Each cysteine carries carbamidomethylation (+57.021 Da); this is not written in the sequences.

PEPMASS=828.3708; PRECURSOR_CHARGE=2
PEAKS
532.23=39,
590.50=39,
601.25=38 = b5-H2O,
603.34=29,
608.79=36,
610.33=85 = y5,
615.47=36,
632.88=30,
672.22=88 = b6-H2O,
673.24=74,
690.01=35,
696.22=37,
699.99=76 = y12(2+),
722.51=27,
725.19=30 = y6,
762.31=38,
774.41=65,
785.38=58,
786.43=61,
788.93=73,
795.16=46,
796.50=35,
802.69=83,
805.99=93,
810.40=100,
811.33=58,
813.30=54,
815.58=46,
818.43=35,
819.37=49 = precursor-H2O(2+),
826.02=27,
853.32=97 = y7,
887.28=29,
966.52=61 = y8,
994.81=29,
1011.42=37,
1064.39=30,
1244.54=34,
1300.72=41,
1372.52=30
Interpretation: EQVM[+15.9949]DAIQDYQSGR, very likely
Modifications: oxidation on M4
Calculated monoisotopic mass: 1654.7257 Da
Mass error: +0.8 ppm
Matched intensity: 26%
Bonds covered: 5 of 13
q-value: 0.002
Source protein: Pirin-like protein (KP509_05G030000, A0A8T2UPZ2)
Stretches of unproven order: E1-Q2, V3-A6, Y10-R14

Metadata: Organism: Ceratopteris richardii. Recorded for this sample: run type: fraction series; material: frond extract; extract: native extract, size exclusion chromatography. Protease: trypsin. The instrument was Orbitrap Fusion. Low-resolution MS/MS; allow 0.5 m/z on fragment masses.